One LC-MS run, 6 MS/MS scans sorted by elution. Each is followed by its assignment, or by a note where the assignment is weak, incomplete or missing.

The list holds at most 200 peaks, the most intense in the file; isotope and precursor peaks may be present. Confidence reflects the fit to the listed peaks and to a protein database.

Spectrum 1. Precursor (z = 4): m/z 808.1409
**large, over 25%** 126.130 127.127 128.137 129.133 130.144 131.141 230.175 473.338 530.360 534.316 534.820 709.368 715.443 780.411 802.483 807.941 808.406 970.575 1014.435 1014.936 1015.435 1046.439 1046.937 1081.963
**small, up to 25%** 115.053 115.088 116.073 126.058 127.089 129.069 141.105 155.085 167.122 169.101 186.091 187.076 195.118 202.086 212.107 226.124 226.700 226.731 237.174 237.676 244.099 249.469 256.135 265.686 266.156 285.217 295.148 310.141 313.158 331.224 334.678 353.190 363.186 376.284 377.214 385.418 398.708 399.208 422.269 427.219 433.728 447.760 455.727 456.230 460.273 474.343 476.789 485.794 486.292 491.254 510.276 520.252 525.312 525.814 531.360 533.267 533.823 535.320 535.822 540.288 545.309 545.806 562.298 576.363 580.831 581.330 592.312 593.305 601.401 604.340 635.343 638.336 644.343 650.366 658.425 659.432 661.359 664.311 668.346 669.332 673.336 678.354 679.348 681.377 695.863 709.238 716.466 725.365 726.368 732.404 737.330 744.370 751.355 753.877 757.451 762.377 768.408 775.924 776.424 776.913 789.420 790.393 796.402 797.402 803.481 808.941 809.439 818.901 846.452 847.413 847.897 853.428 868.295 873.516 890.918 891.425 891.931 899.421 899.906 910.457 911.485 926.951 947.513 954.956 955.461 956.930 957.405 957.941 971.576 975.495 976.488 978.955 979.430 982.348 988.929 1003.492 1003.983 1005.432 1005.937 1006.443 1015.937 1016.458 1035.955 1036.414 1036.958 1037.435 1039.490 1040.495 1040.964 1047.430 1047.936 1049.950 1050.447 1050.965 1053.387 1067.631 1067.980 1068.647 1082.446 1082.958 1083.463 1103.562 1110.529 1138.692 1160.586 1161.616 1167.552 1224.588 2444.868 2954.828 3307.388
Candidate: no confident match

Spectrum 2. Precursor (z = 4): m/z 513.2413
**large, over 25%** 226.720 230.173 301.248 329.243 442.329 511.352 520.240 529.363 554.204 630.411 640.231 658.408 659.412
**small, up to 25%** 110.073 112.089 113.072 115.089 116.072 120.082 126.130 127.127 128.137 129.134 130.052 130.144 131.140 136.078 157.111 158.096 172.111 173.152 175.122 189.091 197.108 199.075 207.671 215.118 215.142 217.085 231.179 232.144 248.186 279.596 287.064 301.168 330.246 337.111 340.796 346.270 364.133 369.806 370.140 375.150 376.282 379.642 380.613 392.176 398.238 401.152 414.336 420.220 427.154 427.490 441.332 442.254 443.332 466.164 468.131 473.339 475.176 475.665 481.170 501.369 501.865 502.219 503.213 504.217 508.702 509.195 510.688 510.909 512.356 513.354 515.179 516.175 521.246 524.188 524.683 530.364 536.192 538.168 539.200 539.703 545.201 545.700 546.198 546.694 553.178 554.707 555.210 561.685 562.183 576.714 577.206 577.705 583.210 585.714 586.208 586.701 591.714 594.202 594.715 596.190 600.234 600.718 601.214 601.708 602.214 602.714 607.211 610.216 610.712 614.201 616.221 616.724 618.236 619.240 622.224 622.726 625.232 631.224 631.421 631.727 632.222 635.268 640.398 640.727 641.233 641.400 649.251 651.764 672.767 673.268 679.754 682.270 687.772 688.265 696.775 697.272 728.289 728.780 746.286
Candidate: [TMT6plex]-VISELGDSAFEDQC[Carbamidomethyl]GR and a calcium ion in place of two protons (+37.947 Da), position not fixed by the fragments (90%)
Interpreted peaks:
329.243: b1
658.408: b4
442.329: b2
529.363: b3
511.352: b3-H2O
230.173: tag ion
520.240: y4
640.231: y11++
301.248: a1
554.204: y9++
630.411: a4
659.412: b4 iso1
631.224: y11-H2O++
640.727: y11++ iso1
175.122: y1
512.356: b3-H2O iso1
120.082: immonium F
503.213: y4-NH3
631.727: y11-H2O++ iso1
635.268: y5
530.364: b3 iso1
545.201: y9-H2O++
392.176: y3
330.246: b1 iso1
640.398: b4-H2O
618.236: y5-NH3
126.130: reporter ion
131.140: reporter ion
554.707: y9++ iso1
443.332: b2 iso1
545.700: y9-H2O++ iso1
129.134: reporter ion
127.127: reporter ion
232.144: y2
112.089: immonium R-NH3
696.775: y12++
199.075: SE-H2O internal
128.137: reporter ion
130.144: reporter ion
158.096: y1-NH3
641.233: y11++ iso2
631.421: a4 iso1
632.222: y11-H2O++ iso2
414.336: a2
521.246: y4 iso1
217.085: SE internal
641.400: b4-H2O iso1
697.272: y12++ iso1
504.217: y4-NH3 iso1
555.210: y9++ iso2
688.265: y12-NH3++
619.240: y5-NH3 iso1
157.111: y1-H2O
189.091: SE-CO internal
501.369: a3
215.118: y2-NH3
510.688: y8++
231.179: tag ion iso1
546.694: y9-H2O++ iso3
546.198: y9-H2O++ iso2
375.150: y3-NH3
687.772: y12-H2O++
466.164: y7-H2O++

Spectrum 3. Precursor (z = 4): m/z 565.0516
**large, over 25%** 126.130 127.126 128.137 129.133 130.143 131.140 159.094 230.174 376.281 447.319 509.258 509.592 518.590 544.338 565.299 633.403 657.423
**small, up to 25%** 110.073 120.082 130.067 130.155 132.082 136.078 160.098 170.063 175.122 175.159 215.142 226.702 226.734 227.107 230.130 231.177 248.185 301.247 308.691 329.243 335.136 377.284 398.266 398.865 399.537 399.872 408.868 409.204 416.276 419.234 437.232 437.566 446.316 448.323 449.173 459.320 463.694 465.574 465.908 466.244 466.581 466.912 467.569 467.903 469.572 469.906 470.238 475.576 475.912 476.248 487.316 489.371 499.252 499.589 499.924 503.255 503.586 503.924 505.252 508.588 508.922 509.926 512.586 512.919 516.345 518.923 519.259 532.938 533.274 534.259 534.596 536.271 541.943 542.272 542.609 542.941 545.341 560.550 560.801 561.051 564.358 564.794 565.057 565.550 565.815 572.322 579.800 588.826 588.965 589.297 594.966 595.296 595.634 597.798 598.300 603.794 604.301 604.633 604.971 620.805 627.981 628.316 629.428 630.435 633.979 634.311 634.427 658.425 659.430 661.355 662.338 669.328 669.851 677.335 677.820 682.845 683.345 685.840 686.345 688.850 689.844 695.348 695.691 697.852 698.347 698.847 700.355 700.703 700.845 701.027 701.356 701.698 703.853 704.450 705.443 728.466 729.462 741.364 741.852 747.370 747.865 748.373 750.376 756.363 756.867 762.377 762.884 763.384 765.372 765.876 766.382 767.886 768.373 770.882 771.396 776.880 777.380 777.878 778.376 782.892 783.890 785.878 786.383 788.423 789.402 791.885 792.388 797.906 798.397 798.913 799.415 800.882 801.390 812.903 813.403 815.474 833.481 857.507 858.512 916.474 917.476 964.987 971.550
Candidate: no confident match

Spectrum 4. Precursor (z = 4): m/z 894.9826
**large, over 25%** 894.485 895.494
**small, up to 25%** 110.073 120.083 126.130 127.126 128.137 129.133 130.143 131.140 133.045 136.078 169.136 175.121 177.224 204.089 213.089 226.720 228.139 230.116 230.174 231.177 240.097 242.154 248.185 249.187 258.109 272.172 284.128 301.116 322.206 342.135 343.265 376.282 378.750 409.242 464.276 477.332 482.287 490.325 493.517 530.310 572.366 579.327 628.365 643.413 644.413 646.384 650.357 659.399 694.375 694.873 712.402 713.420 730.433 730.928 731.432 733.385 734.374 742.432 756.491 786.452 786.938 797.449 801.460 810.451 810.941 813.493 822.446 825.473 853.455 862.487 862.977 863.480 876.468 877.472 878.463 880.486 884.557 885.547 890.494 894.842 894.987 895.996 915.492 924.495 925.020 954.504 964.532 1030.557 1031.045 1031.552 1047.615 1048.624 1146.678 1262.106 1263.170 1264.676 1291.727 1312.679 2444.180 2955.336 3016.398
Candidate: [TMT6plex]-TLQALQYVQENPDEVC[Carbamidomethyl]PAGW[Dioxidation]K[TMT6plex]PGEK[TMT6plex] (85%)
Precursor error: +13.2 ppm
Interpreted peaks:
894.987: parent++++
230.174: tag ion
130.143: reporter ion
126.130: reporter ion
131.140: reporter ion
128.137: reporter ion
129.133: reporter ion
127.126: reporter ion
884.557: b6
136.078: immonium Y
376.282: y1
643.413: b4
730.433: y9++
810.451: y10++
730.928: y9++ iso1
1030.557: y14++
756.491: b5
885.547: b6 iso1
810.941: y10++ iso1
1031.552: y14++ iso2
1031.045: y14++ iso1
659.399: y4
1047.615: b7
572.366: b3
1048.624: b7 iso1
915.492: y12-H2O++
646.384: y7++
644.413: b4 iso1
342.135: PDE internal
924.495: y12++
1146.678: b8
231.177: tag ion iso1
1291.727: y7
890.494: parent-H2O++++
801.460: y10-H2O++
731.432: y9++ iso2
284.128: PGE internal
133.045: immonium C(cam)

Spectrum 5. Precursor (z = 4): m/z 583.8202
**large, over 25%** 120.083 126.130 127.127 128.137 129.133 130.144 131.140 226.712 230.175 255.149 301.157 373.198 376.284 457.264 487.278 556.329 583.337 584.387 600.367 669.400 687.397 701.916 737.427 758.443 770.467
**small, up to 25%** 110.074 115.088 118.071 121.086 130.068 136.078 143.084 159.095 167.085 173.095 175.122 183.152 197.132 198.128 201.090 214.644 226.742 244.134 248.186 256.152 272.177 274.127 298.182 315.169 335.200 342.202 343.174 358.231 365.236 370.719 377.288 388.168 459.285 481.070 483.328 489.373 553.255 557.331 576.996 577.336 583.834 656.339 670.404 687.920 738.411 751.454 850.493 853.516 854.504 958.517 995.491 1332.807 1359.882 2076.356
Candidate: [TMT6plex]-AGELSAAEIDNLM[Oxidation]TIVANPR as its M+2 isotope (85%); or [TMT6plex]-AGELSAAEIDN[Deamidated]LM[Oxidation]TIVANPR as its M+1 isotope (15%)
Deamidation and a 13C precursor both add about 1 Da.
Interpreted peaks (top candidate):
487.278: b3
255.149: y2-NH3
556.329: y5
126.130: reporter ion
129.133: reporter ion
131.140: reporter ion
687.397: b5
128.137: reporter ion
600.367: b4
230.175: tag ion
127.127: reporter ion
130.144: reporter ion
770.467: y7
457.264: y4
758.443: b6
175.122: y1
272.177: y2
557.331: y5 iso1
958.517: b8
459.285: a3
256.152: y2-NH3 iso1
358.231: b2

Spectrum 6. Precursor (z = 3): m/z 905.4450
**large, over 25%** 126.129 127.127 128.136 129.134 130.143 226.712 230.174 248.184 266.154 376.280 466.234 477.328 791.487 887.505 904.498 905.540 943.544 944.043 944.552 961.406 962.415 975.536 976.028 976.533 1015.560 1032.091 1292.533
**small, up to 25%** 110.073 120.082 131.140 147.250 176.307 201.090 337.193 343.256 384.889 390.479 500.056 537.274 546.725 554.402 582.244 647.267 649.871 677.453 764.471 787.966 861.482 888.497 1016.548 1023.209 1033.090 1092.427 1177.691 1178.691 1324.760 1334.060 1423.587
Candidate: [TMT6plex]-EAGDDEDMAEMIGSEINSLTK[TMT6plex] as its M+1 isotope (90%)
Interpreted peaks:
961.406: b7
230.174: tag ion
130.143: reporter ion
962.415: b7 iso1
376.280: y1
126.129: reporter ion
128.136: reporter ion
129.134: reporter ion
791.487: y5
127.127: reporter ion
477.328: y2
1292.533: b10
131.140: reporter ion
1177.691: y9
1092.427: b8
1178.691: y9 iso1
677.453: y4
1423.587: b11

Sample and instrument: Source species: Arabidopsis thaliana. Experimental condition: material: whole seedlings. Proteolysis: trypsin. Instrument used: Q Exactive. Fragmentation used: HCD.